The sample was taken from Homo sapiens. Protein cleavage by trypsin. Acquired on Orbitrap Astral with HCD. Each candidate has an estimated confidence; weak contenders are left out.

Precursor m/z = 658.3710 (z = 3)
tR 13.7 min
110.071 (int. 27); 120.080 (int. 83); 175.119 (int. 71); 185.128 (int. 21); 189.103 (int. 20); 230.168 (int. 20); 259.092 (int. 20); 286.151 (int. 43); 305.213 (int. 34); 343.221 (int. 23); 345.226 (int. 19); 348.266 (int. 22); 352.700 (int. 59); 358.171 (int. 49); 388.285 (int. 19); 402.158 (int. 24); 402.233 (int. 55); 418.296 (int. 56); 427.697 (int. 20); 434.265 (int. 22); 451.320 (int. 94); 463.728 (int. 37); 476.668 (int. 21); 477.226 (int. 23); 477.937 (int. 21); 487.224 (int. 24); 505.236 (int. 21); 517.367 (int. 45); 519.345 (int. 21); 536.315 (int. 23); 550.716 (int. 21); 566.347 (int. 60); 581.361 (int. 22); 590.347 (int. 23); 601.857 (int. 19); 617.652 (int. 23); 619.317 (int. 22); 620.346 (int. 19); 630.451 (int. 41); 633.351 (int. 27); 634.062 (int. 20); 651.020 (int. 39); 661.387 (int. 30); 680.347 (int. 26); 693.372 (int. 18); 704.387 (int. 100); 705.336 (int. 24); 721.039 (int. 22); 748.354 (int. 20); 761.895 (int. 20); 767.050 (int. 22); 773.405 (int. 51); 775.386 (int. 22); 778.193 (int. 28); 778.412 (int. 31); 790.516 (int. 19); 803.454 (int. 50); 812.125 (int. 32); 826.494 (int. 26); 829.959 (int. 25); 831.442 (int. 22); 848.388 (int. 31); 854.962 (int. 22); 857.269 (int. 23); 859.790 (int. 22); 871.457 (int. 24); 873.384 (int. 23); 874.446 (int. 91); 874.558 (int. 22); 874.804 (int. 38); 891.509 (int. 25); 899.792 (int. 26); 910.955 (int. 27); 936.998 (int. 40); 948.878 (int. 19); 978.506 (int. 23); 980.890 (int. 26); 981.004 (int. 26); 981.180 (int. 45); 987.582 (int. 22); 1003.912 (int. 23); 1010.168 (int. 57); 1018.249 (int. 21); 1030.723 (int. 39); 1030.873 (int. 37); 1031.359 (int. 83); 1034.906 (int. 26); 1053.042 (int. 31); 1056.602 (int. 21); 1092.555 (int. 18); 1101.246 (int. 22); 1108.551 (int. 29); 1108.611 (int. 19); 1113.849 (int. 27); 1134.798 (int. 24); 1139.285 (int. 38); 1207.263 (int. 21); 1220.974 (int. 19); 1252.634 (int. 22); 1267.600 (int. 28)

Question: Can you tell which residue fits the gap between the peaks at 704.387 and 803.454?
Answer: Between the peaks lies a gap of 99.067, matching valine (V), for which the residue mass is 99.068.

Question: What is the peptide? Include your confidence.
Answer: [+304.2071]-EAQAVLAC[+57.0215]FLDK[+304.2071]
Assignment confidence: 99%

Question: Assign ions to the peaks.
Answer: 451.32 y(1); 566.35 y(2); 826.49 y(4); 633.35 b(3); 704.39 b(4); 803.45 b(5); 987.58 b(7); 120.08 imm F; 305.21 whole tag

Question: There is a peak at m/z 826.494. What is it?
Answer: m/z 826.494 is due to y(4), that is, the last 4 residues (FLDK), charge 1+.

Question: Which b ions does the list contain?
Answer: b3, b4, b5 and b7.

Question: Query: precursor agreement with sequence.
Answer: Calculated m/z: 658.3722; error: -1.9 ppm.